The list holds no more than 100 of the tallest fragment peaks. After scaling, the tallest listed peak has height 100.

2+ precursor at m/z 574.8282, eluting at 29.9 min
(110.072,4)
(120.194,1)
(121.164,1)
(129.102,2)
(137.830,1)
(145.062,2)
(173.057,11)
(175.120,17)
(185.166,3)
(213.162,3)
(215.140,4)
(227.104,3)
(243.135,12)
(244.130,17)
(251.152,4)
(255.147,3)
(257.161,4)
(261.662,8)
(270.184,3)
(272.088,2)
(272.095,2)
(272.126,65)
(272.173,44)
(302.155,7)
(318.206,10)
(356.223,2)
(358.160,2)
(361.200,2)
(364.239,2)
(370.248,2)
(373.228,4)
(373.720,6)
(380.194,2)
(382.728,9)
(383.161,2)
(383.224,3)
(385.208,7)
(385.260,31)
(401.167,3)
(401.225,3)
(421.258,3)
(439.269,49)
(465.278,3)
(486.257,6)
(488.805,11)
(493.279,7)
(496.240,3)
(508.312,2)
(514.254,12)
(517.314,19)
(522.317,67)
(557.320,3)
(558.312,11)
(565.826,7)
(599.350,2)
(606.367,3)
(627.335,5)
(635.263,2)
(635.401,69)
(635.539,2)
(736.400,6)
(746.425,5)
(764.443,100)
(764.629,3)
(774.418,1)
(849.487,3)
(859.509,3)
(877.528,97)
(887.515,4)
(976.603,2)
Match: DGVLELHLPR
Estimated confidence: 0.99
Alternatives: nothing close
Modifications: none
Calculated mass: 1147.6350 Da
Precursor mass error: +6.0 ppm
Order not shown by the fragments: none
Marked peaks:
175.120 → y1
272.173 → y2
385.260 → y3
522.317 → y4
635.401 → y5
318.206 → y5²⁺
764.443 → y6
382.728 → y6²⁺
877.528 → y7
439.269 → y7²⁺
976.603 → y8
488.805 → y8²⁺
517.314 → y9²⁺
173.057 → b2
272.126 → b3
385.208 → b4
514.254 → b5
627.335 → b6
255.147 → y2-NH3
746.425 → y6-H2O
373.720 → y6-H2O²⁺
859.509 → y7-H2O
508.312 → y9-H2O²⁺
496.240 → b5-H2O
145.062 → a2
244.130 → a3
486.257 → a5
565.826 → precursor-H2O²⁺
185.166 → int(VL-CO)
213.162 → int(VL)
215.140 → int(LE-CO)
243.135 → int(LE)
251.152 → int(LH)
270.184 → int(GVL)
380.194 → int(ELH)
493.279 → int(LELH)
110.072 → Imm-H

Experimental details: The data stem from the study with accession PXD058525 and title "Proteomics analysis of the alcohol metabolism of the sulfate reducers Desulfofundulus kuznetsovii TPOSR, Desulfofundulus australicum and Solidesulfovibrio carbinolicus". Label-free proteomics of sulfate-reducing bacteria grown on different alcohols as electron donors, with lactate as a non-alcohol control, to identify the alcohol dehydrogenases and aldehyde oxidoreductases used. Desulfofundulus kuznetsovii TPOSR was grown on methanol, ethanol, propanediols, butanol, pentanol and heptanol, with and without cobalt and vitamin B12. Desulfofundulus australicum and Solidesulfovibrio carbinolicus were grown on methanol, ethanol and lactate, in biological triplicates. Proteins were subjected to digestion with trypsin. Measured on Orbitrap Exploris 480 (HCD).